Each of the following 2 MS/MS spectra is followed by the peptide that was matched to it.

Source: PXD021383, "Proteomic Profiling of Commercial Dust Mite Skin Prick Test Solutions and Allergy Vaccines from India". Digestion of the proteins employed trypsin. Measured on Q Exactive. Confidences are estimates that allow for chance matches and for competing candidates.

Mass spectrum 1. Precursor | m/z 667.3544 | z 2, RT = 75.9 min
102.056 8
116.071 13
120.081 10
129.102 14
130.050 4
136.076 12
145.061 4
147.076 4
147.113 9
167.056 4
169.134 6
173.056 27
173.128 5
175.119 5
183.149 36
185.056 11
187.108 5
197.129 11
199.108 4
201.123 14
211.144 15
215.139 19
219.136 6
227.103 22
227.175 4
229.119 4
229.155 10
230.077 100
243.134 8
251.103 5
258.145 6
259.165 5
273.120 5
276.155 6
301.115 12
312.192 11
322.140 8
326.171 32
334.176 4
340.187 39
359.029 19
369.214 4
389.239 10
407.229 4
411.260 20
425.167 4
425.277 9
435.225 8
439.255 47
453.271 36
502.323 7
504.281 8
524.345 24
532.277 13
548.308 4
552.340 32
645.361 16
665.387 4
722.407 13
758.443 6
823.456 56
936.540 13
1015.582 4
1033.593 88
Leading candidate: DGGAPITGYIIEK - 99%
PTMs: none | Monoisotopic mass: 1332.6925 Da | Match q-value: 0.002 | Neutral mass: 1332.694 Da
Identified fragments:
102.056,E immonium
129.102,y1-H2O
136.076,Y immonium
145.061,a2
147.113,y1
173.056,b2
230.077,b3
258.145,y2-H2O
273.120,a4
276.155,y2
301.115,b4
312.192,int PIT
322.140,int TGY
334.176,int GYI
369.214,int PITG
389.239,y3
435.225,int ITGY
502.323,y4
532.277,int PITGY
645.361,int PITGYI
665.387,y5
722.407,y6
823.456,y7
936.540,y8
1015.582,y9-H2O
1033.593,y9

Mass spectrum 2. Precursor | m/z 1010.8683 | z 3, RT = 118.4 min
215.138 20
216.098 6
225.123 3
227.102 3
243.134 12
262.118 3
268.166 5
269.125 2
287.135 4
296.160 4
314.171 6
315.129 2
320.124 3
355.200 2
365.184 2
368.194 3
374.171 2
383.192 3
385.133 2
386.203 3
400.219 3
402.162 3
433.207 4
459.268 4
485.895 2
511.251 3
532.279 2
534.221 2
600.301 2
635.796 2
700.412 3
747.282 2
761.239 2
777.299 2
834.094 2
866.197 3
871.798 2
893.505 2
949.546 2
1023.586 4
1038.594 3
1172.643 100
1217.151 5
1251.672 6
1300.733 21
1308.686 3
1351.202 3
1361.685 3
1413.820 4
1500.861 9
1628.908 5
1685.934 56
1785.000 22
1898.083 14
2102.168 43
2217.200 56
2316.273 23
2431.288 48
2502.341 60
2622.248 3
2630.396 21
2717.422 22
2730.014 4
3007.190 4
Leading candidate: ELASQADVDGFLVGGASLKPEFVQIVNAR - 99%
PTMs: none | Monoisotopic mass: 3029.5822 Da | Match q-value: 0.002 | Neutral mass: 3029.583 Da
Identified fragments:
215.138,a2
216.098,int SQ
225.123,b2-H2O
227.102,int PE
243.134,b2
269.125,int ASQ-H2O
287.135,int ASQ
296.160,b3-H2O
314.171,b3
315.129,int QAD
320.124,int DGF
355.200,int KPE
374.171,int PEF
383.192,b4-H2O
400.219,int LASQ
402.162,int SQAD
433.207,int DGFL
459.268,y4
511.251,b5-H2O
600.301,b6
700.412,y6
949.546,y18++
1172.643,y10
1251.672,y24++
1300.733,y11
1413.820,y12
1500.861,y13
1628.908,y15
1685.934,y16
1785.000,y17
1898.083,y18
2102.168,y20
2217.200,y21
2316.273,y22
2431.288,y23
2502.341,y24
2630.396,y25
2717.422,y26